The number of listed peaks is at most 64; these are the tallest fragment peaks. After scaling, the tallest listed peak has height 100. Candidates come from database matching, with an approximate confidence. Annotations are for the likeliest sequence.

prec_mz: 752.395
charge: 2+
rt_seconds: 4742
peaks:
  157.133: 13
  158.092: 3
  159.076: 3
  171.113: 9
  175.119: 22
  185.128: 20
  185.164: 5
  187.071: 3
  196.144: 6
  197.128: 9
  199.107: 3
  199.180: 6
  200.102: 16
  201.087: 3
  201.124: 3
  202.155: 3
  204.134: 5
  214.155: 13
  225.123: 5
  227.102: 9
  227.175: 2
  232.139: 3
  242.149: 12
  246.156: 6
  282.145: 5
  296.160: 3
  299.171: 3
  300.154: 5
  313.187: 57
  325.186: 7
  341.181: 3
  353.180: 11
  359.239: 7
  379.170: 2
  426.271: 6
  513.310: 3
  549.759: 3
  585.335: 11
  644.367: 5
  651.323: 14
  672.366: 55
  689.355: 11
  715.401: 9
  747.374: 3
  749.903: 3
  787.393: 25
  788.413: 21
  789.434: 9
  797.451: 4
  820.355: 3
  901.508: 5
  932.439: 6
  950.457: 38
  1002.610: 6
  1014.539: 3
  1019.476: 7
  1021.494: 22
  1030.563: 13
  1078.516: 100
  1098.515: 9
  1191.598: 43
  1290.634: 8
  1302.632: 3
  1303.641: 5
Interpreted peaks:
1078.516 → y10
313.187 → b3
672.366 → y6
1191.598 → y11
950.457 → y8
787.393 → y7
1021.494 → y9
175.119 → y1
185.128 → b2
200.102 → internal-AQ
651.323 → y12-H2O^2
157.133 → a2
214.155 → internal-QL-CO
242.149 → internal-QL
585.335 → y5
171.113 → internal-LG
227.102 → internal-PE
359.239 → y3
246.156 → y2
426.271 → b4
932.439 → y8-H2O
158.092 → y1-NH3
299.171 → internal-QLG
296.160 → b3-NH3
1302.632 → y12-NH3
199.107 → internal-PE-CO
Top candidate: LAQLGAYDSPEIAR
Posterior probability: 99%
Modifications: none | Theoretical neutral mass: 1502.7729 Da | Explained intensity: 70% | Backbone bonds with an ion: 11 of 13 | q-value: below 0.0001 | Organism: Ruegeria pomeroyi | Order not shown by the fragments: L1-A2, P10-E11

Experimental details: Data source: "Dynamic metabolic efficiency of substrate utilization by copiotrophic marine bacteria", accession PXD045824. Organisms in this study: Alteromonas macleodii and Ruegeria pomeroyi DSS-3. Sample details: strain: DSS-3; material: cells; medium: acetate. The peptides come from proteins digested with trypsin. Recorded on Orbitrap Fusion.